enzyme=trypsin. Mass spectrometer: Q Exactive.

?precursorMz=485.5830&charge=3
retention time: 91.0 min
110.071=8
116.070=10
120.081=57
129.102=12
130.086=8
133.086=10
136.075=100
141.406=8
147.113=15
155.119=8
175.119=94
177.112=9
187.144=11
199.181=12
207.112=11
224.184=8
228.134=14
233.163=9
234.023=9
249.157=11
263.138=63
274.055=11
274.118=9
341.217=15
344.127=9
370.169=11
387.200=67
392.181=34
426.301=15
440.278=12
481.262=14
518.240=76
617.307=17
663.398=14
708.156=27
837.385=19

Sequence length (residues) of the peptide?
It has 12 residues.

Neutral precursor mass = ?
(m/z − 1.00728) × 3 = 1453.727 Da.

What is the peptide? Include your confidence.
{"LYDLLGYVMPDR": "secure, 99%"}

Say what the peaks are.
136.075 = imm. Y; 175.119 = y1; 249.157 = a2; 263.138 = YV internal; 344.127 = MPD internal; 370.169 = y3-NH3; 387.200 = y3; 392.181 = b3; 518.240 = y4; 617.307 = y5; 837.385 = y7

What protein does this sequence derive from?
LOW QUALITY PROTEIN: uncharacterized protein LOC412936 (LOC412936, A0A7M7MT23), residues 232 to 243 (not unique: other genes encoding it, 2).